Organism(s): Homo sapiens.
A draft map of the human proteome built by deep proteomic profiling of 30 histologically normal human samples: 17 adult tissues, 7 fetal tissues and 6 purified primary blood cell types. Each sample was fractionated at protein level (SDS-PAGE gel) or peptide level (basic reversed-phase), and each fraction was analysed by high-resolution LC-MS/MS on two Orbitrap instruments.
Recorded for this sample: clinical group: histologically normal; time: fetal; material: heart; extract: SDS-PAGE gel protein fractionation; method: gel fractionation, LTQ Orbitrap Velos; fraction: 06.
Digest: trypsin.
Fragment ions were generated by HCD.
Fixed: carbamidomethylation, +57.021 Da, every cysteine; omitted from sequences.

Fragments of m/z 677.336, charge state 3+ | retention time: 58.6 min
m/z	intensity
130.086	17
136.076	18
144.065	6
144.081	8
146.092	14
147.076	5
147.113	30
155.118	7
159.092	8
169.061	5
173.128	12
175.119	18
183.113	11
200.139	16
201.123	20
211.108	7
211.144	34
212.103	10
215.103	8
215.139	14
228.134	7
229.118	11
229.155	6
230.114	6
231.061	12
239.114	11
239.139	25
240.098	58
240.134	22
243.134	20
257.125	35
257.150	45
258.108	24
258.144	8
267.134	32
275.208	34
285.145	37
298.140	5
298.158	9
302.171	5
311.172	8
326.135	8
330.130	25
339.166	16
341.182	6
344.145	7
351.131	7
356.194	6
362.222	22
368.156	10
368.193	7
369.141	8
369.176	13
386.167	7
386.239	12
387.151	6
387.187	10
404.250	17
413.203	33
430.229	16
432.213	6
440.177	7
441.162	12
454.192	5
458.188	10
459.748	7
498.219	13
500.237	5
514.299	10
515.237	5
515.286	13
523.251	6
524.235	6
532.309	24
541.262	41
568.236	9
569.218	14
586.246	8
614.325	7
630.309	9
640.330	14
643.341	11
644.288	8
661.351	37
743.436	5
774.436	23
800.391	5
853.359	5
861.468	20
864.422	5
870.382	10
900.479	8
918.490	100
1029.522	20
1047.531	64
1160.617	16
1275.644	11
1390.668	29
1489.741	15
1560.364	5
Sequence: [+42.0106]-LEQQVDDLEGSLEQEKK - 99%
PTMs: acetylation on the N-terminus | Molecular formula: C85H140N22O35 | Share of listed intensity explained: 72% | Bonds covered: 15 of 16 | Observed mass: 2028.986 Da
Fragment annotation: 147.11 y1 +K, 275.21 y2 +K, 404.25 y3 +E, 532.31 y4 +Q, 661.35 y5 +E, 774.44 y6 +L, 861.47 y7 +S, 918.49 y8 +G, 459.75 y8^2, 1047.53 y9 +E, 1160.62 y10 +L, 1275.64 y11 +D, 1390.67 y12 +D, 1489.74 y13 +V, 285.15 b2 +[+42.0106]-LE, 413.20 b3 +Q, 541.26 b4 +Q, 640.33 b5 +V, 870.38 b7 +DD, 130.09 y1-NH3, 386.24 y3-H2O, 514.30 y4-H2O, 515.29 y4-NH3, 258.14 y4-NH3^2, 643.34 y5-H2O, 900.48 y8-H2O, 1029.52 y9-H2O, 800.39 y14-H2O^2, 864.42 y15-H2O^2, 267.13 b2-H2O, 523.25 b4-H2O, 524.24 b4-NH3, 853.36 b7-NH3, 257.15 a2, 173.13 int(SL-CO), 183.11 int(SL-H2O), 200.14 int(QV-CO), 201.12 int(SL), 215.10 int(VD), 215.14 int(LE-CO), 228.13 int(QV), 229.12 int(DL), 230.11 int(EQ-CO), 231.06 int(DD), 240.10 int(EQ-H2O), 243.13 int(LE), 257.13 int(QQ), 258.11 int(EQ), 330.13 int(VDD), 344.15 int(DDL), 356.19 int(QQV), 368.16 int(EQQ-H2O), 369.14 int(EQE-H2O), 386.17 int(EQQ), 387.15 int(EQE), 387.19 int(LEGS), 458.19 int(QVDD), 500.24 int(LEQE)